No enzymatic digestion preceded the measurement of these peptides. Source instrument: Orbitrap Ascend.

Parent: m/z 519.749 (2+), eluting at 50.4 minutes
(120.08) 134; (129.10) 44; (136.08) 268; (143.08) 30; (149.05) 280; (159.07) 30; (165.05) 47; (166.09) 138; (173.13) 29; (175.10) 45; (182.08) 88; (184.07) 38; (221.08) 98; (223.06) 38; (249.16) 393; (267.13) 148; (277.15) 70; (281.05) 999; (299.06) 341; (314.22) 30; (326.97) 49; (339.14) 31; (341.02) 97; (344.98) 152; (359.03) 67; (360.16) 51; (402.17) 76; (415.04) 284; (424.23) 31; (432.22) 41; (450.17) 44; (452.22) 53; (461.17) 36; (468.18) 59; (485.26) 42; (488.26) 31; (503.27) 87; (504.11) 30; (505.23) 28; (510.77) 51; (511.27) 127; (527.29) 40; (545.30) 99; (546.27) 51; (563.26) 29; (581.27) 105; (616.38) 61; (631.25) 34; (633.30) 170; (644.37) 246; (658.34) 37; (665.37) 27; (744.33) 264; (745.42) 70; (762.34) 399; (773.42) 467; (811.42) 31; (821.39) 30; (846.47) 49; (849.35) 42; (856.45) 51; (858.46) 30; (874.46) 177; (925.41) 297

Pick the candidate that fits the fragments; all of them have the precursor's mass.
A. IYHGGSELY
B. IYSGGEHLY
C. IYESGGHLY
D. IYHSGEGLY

C

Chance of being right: 99%
Peak annotations:
y1 182.08
y3 432.22
y5 546.27
y6 633.30
y7 762.34
y8 925.41
b2 277.15
b7 744.33
a2 249.16
internal SGGH 339.14
Y immonium 136.08